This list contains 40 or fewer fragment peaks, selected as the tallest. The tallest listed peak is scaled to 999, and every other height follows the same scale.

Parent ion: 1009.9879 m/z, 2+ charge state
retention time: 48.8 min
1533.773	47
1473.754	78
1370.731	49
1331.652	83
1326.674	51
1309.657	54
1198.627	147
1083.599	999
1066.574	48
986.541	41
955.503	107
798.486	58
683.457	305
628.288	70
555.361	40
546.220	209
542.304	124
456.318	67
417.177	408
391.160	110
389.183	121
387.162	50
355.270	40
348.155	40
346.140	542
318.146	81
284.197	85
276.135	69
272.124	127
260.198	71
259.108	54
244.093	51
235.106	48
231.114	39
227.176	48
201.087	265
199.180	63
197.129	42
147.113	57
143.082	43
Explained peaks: 147.113 = y1 | 260.198 = y2 | 456.318 = y4 | 683.457 = y6 | 798.486 = y7 | 986.541 = y9 | 1083.599 = y10 | 542.304 = y10(2+) | 1198.627 = y11 | 1326.674 = y12 | 1473.754 = y13 | 346.140 = b3 | 417.177 = b4 | 546.220 = b5 | 1066.574 = y10-NH3 | 1309.657 = y12-NH3 | 318.146 = a3 | 389.183 = a4 | 143.082 = int. AA | 197.129 = int. PV | 201.087 = int. AE | 235.106 = int. YA | 244.093 = int. QD | 272.124 = int. AAE | 276.135 = int. FQ | 348.155 = int. AEF | 391.160 = int. FQD | 628.288 = int. PGMDAR
Suggested sequence: (pyro)-QYAAEFQDPGMDARPVLK
Certainty: 0.99
Monoisotopic mass: 2017.9568 Da; Precursor mass error: +2.2 ppm; Explained intensity: 86%; Observed mass: 2017.961 Da

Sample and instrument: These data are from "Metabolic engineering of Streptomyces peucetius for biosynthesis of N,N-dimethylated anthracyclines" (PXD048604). Species of origin: Streptomyces peucetius subsp. caesius. The peptides come from proteins digested with trypsin. Recorded with HCD fragmentation (instrument: Q Exactive HF).